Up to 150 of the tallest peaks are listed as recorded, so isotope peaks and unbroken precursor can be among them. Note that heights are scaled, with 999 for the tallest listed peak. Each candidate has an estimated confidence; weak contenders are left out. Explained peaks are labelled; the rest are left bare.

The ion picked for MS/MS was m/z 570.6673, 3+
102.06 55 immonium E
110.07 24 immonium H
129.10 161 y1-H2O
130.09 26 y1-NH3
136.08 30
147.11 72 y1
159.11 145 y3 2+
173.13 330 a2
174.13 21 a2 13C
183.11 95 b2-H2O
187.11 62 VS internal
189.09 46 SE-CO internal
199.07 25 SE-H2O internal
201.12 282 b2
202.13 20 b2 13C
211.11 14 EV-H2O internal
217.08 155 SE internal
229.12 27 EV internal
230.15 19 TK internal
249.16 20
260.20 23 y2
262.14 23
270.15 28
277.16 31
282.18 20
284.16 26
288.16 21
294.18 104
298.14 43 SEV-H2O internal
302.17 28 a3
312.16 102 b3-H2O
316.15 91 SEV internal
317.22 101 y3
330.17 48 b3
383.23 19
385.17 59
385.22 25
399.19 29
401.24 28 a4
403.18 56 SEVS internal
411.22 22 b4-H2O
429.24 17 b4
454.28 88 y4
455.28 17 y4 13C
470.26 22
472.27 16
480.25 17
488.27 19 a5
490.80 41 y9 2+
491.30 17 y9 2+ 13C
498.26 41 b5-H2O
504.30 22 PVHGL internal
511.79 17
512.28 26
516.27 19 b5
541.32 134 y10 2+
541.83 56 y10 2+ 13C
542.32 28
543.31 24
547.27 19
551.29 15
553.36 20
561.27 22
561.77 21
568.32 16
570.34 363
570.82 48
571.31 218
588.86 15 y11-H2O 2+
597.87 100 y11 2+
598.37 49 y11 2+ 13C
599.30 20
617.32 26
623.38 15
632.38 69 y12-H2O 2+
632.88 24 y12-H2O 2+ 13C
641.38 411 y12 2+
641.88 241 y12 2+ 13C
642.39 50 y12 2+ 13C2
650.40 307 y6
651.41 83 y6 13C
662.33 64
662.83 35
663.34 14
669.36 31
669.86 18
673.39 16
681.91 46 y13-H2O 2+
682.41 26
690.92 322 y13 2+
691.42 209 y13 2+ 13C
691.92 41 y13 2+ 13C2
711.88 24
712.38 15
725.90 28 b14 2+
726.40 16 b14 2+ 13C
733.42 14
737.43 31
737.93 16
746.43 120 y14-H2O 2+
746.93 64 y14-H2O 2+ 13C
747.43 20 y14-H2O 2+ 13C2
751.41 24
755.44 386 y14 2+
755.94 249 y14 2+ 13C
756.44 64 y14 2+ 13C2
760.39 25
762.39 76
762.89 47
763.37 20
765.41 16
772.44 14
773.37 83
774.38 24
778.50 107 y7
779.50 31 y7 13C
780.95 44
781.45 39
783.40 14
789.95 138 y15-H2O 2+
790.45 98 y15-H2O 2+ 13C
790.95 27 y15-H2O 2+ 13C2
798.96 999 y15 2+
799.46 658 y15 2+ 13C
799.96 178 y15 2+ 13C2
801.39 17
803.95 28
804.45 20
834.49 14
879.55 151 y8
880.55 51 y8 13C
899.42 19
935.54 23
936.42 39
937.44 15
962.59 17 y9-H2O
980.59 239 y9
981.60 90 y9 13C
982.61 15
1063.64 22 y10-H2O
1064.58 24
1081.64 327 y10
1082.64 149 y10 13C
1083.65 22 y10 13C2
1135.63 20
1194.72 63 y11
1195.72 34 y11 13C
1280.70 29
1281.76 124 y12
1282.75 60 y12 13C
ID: ISEVSLTTTKPVHGLK (prob. 0.99)
Theoretical neutral mass: 1708.9723 Da
Precursor mass error: +4.5 ppm
Intensity explained: 79%
Cleavages seen: 14 of 15
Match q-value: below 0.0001
Source protein: L-aspartate dehydrogenase (nadX, Q6LZ92)
Residues: 139-154
Measured neutral mass: 1708.980 Da

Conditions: Organisms in this study: Nitratidesulfovibrio vulgaris str. Hildenborough and Methanococcus maripaludis S2. Sample conditions: material: whole cells; medium: CCMA medium, anaerobic, 37 °C; time: stationary phase. Enzyme used for proteolysis: trypsin. Acquired on Orbitrap Exploris 480 with HCD.